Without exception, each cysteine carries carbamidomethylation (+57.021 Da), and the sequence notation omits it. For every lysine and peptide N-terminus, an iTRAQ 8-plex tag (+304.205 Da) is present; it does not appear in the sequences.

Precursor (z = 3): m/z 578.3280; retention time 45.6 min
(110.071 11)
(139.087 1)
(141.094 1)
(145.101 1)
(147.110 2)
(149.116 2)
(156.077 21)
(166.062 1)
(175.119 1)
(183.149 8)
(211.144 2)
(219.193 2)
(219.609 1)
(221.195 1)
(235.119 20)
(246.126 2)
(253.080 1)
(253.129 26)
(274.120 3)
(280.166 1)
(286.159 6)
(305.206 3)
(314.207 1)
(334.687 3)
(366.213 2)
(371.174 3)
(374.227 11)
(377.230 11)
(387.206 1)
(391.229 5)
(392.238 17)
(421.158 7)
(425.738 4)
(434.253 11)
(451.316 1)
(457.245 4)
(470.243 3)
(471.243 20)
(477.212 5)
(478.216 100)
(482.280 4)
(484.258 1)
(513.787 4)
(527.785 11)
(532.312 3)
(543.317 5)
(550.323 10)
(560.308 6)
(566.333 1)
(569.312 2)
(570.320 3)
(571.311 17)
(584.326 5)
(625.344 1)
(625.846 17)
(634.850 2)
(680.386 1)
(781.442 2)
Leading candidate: EHPICIITVLPH
Probability: 0.99
Molecular formula: C72[13C]7H129N20[15N]O20S | Explained intensity: 46% | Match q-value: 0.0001 | Order taken from the database: none
Ion assignments: 110.071 -> H immonium; 156.077 -> y1; 235.119 -> y2-18; 253.129 -> y2; 286.159 -> b2(2+); 314.207 -> internal-ITV; 334.687 -> b3(2+); 366.213 -> y3; 371.174 -> internal-PIC; 387.206 -> internal-ICI; 391.229 -> b4(2+); 434.253 -> b1; 471.243 -> b5(2+); 484.258 -> internal-PICI; 527.785 -> b6(2+); 543.317 -> a2; 566.333 -> y5; 571.311 -> b2; 584.326 -> b7(2+); 625.846 -> b8-18(2+); 634.850 -> b8(2+); 781.442 -> b4

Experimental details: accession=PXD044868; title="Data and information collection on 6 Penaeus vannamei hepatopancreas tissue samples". Derived from Penaeus vannamei. Recorded for this sample: material: hepatopancreas; treatment: white spot syndrome virus infection; time: 12 h post infection. Digestion of the proteins employed trypsin. MS/MS acquired on Q Exactive HF.